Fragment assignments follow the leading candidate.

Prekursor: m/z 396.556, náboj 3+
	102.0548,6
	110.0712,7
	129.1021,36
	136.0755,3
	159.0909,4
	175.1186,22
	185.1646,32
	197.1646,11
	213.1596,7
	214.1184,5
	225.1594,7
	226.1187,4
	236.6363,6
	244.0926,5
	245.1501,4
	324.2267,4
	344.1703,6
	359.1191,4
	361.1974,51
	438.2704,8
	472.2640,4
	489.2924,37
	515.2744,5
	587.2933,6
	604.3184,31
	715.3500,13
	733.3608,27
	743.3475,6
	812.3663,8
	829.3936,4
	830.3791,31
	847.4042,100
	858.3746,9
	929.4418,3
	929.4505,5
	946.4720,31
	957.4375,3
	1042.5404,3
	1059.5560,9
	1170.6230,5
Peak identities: imm E 102.05, imm W 159.09, y1 175.12, int. LV-CO 185.16, int. LV 213.16, int. VN 214.12, b2-NH3 225.16, y3-NH3 2+ 236.64, int. NE 244.09, y3 2+ 245.15, b3-NH3 324.23, y2-NH3 344.17, int. NED 359.12, y2 361.20, b4-NH3 438.27, y3-NH3 472.26, y3 489.29, y4-NH3 587.29, y4 604.32, y5-H2O 715.35, y5 733.36, y6-H2O 829.39, y6-NH3 830.38, y6 847.40, y7-NH3 929.45, y7 946.47, y8 1059.56
Top candidate: KLVNEDKWR, probability 99%
Molecular formula: C53H86N16O15
Intensity explained: 82%
Bonds covered: 8 of 8
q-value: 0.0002
Precursor neutral mass: 1186.646 Da

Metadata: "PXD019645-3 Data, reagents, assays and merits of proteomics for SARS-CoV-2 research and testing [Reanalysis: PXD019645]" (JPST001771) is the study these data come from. Recorded for this sample: material: cells. The digesting enzyme was trypsin. The mass spectrometer used for acquisition was Orbitrap Fusion Lumos.